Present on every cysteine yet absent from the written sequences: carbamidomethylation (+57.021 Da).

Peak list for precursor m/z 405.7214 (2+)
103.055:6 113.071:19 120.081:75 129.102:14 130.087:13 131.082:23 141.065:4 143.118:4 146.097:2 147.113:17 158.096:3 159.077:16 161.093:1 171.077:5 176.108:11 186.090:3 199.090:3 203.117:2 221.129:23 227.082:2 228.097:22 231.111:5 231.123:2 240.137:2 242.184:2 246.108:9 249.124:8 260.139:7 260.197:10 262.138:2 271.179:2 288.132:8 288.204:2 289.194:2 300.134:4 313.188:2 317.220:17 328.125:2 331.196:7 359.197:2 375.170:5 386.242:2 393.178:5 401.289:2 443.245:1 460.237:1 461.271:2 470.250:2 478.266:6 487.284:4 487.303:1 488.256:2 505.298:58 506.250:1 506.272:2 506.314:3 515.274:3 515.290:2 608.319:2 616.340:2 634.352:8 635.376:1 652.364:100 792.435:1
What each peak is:
120.081: F immonium
129.102: y1-H2O
130.087: y1-NH3
131.082: a2
141.065: b2-H2O
147.113: y1
159.077: b2
221.129: internal TF-CO
228.097: internal TSG-H2O
246.108: internal TSG
249.124: internal TF
260.197: y2
288.132: b3-H2O
317.220: y3
386.242: y4-H2O
393.178: internal FTSG
487.284: y5-H2O
505.298: y5
634.352: y6-H2O
652.364: y6
Peptide matches:
#1 GTFTSGLK	confident, 99%
Precursor mass error: -0.1 ppm
Share of listed intensity explained: 75%
Species: Mus musculus
Precursor neutral mass: 809.428 Da
Order not shown by the fragments: G1-T2, T4-S5

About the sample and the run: The sample comes from Mus musculus. The digestion used trypsin. Instrument = TripleTOF 5600.